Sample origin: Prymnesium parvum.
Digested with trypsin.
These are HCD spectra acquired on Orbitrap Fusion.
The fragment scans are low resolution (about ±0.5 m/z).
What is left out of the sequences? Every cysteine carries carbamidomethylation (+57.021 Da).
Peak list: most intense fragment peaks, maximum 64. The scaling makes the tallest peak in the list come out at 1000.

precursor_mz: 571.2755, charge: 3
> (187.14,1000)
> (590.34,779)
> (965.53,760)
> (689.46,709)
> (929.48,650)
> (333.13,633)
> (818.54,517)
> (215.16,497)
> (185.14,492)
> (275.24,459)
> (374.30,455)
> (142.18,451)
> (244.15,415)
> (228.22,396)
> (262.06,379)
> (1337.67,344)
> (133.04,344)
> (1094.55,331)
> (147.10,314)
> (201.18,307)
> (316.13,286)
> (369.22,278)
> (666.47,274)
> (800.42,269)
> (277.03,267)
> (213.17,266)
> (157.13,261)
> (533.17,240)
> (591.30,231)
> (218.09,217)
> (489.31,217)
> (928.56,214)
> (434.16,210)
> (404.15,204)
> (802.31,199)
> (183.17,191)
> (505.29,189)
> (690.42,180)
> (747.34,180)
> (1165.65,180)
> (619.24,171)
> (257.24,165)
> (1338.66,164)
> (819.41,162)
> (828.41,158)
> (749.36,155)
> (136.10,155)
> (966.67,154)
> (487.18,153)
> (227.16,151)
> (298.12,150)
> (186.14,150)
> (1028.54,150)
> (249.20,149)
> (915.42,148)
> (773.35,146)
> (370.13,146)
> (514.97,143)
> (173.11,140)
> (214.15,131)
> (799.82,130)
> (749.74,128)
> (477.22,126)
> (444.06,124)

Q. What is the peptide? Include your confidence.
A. ITCGDAEFEVTDVKK
Confidence: 99%

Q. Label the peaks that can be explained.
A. y_1 at 147.10; a_2 at 187.14; b_2 at 215.16; y_2-18 at 257.24; y_2 at 275.24; y_3 at 374.30; y_4 at 489.31; y_5 at 590.34; y_5 M+1 at 591.30; y_6 at 689.46; y_6 M+1 at 690.42; b_7 at 747.34; y_13(2+) at 749.36; y_14(2+) at 799.82; y_7 at 818.54; y_7 M+1 at 819.41; y_8 at 965.53; y_8 M+1 at 966.67; y_9 at 1094.55; y_10 at 1165.65; y_12 at 1337.67

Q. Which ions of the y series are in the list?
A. y1, y2, y3, y4, y5, y6, y7, y8, y9, y10, y12, y13 and y14.

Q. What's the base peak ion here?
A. m/z 187.14 = a_2; the first 2 residues (IT), charge 1+, minus CO.